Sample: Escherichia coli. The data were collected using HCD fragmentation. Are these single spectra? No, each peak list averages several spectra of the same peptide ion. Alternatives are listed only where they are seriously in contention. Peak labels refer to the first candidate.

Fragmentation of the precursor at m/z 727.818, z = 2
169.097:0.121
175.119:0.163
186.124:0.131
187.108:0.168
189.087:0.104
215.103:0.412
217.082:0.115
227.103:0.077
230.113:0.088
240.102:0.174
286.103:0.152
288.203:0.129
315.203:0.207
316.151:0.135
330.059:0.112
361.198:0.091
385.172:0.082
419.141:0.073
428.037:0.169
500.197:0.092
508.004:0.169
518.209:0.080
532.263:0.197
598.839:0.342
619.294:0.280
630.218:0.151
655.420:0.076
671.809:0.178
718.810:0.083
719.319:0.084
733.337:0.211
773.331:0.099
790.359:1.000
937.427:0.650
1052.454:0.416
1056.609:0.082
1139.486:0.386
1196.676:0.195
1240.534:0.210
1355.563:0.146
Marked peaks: 175.119: y1, 361.198: y2, 532.263: y4, 619.294: y5, 733.337: y6, 790.359: y7, 937.427: y8, 1052.454: y9, 1139.486: y10, 1240.534: y11, 1355.563: y12, 215.103: b2, 316.151: b3, 518.209: b5, 773.331: y7-NH3, 385.172: b4-H2O, 500.197: b5-H2O, 187.108: a2, 718.810: p-H2O(2+), 189.087: internal TS, 217.082: internal DT, 419.141: internal DTSD, 719.319: p-H2O(2+) 13C
Top hit: VDTSDFGNSGNWR
P(correct): 99%
PTMs: none
Molecular formula: C61H87N19O23
Theoretical neutral mass: 1453.6222 Da
Share of listed intensity explained: 67%
Bond coverage: 11 of 12
Order not fixed by the main ion series: G10-N11